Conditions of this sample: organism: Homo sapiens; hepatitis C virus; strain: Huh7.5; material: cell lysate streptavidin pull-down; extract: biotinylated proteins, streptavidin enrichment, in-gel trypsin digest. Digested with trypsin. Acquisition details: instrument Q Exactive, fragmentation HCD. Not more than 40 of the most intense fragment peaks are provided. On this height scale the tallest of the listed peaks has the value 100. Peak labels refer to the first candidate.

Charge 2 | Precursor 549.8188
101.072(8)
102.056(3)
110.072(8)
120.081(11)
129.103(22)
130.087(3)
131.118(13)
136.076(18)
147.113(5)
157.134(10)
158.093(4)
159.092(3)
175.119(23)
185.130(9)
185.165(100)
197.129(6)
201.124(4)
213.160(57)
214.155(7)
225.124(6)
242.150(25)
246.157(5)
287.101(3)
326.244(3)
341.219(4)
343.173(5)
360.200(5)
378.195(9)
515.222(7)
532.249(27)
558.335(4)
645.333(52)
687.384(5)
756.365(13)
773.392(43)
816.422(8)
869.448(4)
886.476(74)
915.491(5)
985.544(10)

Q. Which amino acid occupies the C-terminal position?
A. Residue: arginine (R).

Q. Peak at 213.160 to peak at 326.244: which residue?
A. Taking the difference yields 113.084, in agreement with leucine or isoleucine (L/I), residue mass 113.084.

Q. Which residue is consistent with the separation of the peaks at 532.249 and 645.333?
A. Measured gap 113.084 versus residue mass 113.084: a match to leucine or isoleucine (L/I).

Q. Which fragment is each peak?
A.
- y1 +R, 175.119
- y2 +A, 246.157
- y3 +N, 360.200
- y4 +D(cam), 532.249
- y5 +I, 645.333
- y6 +Q, 773.392
- y7 +L, 886.476
- y8 +V, 985.544
- b2 +IV, 213.160
- b3 +L, 326.244
- y1-NH3, 158.093
- y3-NH3, 343.173
- y4-NH3, 515.222
- y6-NH3, 756.365
- y6-H2O(2+), 378.195
- y7-NH3, 869.448
- a2, 185.165
- int. LQ-CO, 214.155
- int. LQ, 242.150
- int. D(cam)N, 287.101
- int. VLQ, 341.219
- imm. Q, 101.072

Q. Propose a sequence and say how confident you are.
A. IVLQID(cam)NAR 90%

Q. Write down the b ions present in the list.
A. b2 and b3.